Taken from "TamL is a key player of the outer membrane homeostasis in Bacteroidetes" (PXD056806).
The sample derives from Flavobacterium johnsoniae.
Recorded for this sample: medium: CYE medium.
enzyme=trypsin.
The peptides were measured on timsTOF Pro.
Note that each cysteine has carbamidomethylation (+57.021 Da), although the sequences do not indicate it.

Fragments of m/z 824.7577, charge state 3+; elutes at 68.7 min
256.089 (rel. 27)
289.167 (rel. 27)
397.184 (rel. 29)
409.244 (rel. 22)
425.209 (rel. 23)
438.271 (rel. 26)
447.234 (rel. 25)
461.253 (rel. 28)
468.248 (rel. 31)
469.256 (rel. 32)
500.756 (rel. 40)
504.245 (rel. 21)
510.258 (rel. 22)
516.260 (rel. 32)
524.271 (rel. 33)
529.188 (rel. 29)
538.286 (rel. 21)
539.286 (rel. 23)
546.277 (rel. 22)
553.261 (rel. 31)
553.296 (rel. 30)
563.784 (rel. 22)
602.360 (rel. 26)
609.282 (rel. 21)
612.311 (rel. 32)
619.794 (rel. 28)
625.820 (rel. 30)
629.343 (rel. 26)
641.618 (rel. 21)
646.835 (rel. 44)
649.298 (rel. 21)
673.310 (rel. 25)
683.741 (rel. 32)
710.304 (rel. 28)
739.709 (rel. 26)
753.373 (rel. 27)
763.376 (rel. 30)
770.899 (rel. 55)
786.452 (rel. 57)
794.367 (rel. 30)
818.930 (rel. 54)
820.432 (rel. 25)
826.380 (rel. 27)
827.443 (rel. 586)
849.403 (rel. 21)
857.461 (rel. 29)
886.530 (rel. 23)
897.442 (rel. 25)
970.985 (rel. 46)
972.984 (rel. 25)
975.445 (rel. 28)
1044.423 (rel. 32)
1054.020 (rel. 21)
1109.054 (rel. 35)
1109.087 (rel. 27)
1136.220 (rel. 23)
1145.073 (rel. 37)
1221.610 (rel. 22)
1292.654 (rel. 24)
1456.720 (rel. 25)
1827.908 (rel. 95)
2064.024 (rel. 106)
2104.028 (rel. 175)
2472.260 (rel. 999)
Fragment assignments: y3 = 409.24 | y4 = 538.29 | y7 2+ = 468.25 | y10 = 1221.61 | y11 = 1292.65 | y11 2+ = 646.84 | y16 2+ = 970.99 | y17 = 2104.03 | y18 2+ = 1109.05 | b18 = 2064.02 | b9-NH3 2+ = 500.76 | prec = 2472.26
Putative peptide: ALALYNDKQYASAQHIFEYVK
Match confidence: 90%
Modifications: none
Calculated mass: 2471.2485 Da
Precursor mass error: +1.1 ppm
Intensity explained: 43%
Bond coverage: 8 of 20
Neutral mass: 2471.251 Da